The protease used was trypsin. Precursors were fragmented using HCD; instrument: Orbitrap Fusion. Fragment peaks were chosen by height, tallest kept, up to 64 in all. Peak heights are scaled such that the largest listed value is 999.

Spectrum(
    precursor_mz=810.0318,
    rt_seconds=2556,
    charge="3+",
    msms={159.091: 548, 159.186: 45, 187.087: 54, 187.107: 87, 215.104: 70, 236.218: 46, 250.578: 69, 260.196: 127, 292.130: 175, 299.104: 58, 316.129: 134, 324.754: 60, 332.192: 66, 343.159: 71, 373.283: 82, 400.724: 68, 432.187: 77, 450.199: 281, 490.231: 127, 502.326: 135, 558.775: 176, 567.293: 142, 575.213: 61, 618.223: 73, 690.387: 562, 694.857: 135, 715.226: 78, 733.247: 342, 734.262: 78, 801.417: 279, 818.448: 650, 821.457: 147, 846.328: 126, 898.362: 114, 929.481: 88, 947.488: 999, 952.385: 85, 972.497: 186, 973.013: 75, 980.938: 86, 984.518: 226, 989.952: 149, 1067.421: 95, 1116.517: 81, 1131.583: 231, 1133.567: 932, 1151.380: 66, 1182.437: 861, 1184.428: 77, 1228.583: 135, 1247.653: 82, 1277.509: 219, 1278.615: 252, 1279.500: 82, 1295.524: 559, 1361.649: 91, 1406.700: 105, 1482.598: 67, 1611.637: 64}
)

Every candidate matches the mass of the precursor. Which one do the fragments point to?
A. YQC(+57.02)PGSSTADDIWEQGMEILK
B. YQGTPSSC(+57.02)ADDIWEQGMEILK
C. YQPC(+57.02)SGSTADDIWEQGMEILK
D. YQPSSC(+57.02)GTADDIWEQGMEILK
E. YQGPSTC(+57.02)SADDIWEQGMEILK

B, namely YQGTPSSC(+57.02)ADDIWEQGMEILK. b and y ions that find a matching peak: 13 for A, 15 for B, 13 for C, 13 for D and 13 for E.

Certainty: 99%
Marked peaks:
159.091  immonium W
260.196  y2+
292.130  b2+
316.129  internal WE
373.283  y3+
400.724  y7-H2O++
432.187  b4-H2O+
450.199  b4+
502.326  y4+
558.775  y9-NH3++
567.293  y9++
618.223  internal PSSC(+57.02)AD
690.387  y6+
801.417  y7-NH3+
818.448  y7+
929.481  y8-H2O+
947.488  y8+
952.385  b9+
980.938  y17-H2O++
989.952  y17++
1067.421  b10+
1133.567  y9+
1182.437  b11+
1277.509  b12-H2O+
1295.524  b12+
Likely interfering peptide: DVQFFYNLYVANK (2+), giving b2+ 215.104, y3+ 332.192, b4+ 490.231, y7+ 821.457, y8+ 984.518, y9+ 1131.583